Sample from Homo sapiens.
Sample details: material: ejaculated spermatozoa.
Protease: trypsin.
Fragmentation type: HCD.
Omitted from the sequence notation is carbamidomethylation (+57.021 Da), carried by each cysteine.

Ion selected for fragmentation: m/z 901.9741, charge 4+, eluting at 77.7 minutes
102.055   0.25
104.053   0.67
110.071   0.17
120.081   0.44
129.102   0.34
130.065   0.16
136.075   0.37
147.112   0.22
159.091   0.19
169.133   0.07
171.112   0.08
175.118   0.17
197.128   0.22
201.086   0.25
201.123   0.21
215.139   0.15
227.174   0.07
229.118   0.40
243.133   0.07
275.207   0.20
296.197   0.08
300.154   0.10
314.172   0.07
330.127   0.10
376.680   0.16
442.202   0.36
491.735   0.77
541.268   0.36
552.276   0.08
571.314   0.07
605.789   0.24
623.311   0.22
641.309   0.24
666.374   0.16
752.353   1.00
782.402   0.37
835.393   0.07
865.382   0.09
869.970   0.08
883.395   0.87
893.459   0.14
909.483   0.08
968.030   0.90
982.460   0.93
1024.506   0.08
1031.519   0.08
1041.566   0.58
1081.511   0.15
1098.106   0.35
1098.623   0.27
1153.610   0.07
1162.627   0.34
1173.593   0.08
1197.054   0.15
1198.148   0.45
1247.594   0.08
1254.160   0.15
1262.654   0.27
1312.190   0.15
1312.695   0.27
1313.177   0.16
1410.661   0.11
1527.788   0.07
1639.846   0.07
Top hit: HSVDLAEMVVEAEIFPVVLTCLKDKDEYVKK
Est. probability: 99%
Modifications: only the fixed ones
Formula: C162H262N38O50S2
Calculated mass: 3603.8568 Da
Precursor error: +2.9 ppm
Cleavages seen: 16 of 30
From protein: Sperm-associated antigen 6 (SPAG6, O75602)
Position in protein: 239-269
Species: Homo sapiens
Neutral mass: 3603.867 Da
Stretches of unproven order: H1-L5, P16-V17, L19-D26, E27-V29
Fragment annotation:
102.055   0.25 "immonium E"
104.053   0.67 "immonium M"
110.071   0.17 "immonium H"
120.081   0.44 "immonium F"
129.102   0.34 "y1-18"
130.065   0.16 "unassigned"
136.075   0.37 "immonium Y"
147.112   0.22 "y1"
159.091   0.19 "unassigned"
169.133   0.07 "int. PV-28"
171.112   0.08 "unassigned"
175.118   0.17 "unassigned"
197.128   0.22 "int. PV"
201.086   0.25 "int. AE"
201.123   0.21 "int. DL-28"
215.139   0.15 "int. LT"
227.174   0.07 "unassigned"
229.118   0.40 "int. DL"
243.133   0.07 "int. EI"
275.207   0.20 "y2"
296.197   0.08 "int. PVV"
300.154   0.10 "int. DLA"
314.172   0.07 "int. LAE"
330.127   0.10 "int. EAE"
376.680   0.16 "b7^2"
442.202   0.36 "b8^2"
491.735   0.77 "b9^2"
541.268   0.36 "b10^2"
552.276   0.08 "b5"
571.314   0.07 "unassigned"
605.789   0.24 "b11^2"
623.311   0.22 "b6"
641.309   0.24 "b12^2"
666.374   0.16 "y5"
752.353   1.00 "b7"
782.402   0.37 "unassigned"
835.393   0.07 "unassigned"
865.382   0.09 "b8-18"
869.970   0.08 "y14^2"
883.395   0.87 "b8"
893.459   0.14 "unassigned"
909.483   0.08 "unassigned"
968.030   0.90 "y16^2"
982.460   0.93 "b9"
1024.506   0.08 "unassigned"
1031.519   0.08 "unassigned"
1041.566   0.58 "y17^2"
1081.511   0.15 "unassigned"
1098.106   0.35 "y18^2"
1098.623   0.27 "unassigned"
1153.610   0.07 "unassigned"
1162.627   0.34 "y19^2"
1173.593   0.08 "unassigned"
1197.054   0.15 "unassigned"
1198.148   0.45 "y20^2"
1247.594   0.08 "unassigned"
1254.160   0.15 "y21-17^2"
1262.654   0.27 "y21^2"
1312.190   0.15 "y22^2"
1312.695   0.27 "y22^2 iso1"
1313.177   0.16 "unassigned"
1410.661   0.11 "b13"
1527.788   0.07 "unassigned"
1639.846   0.07 "y13"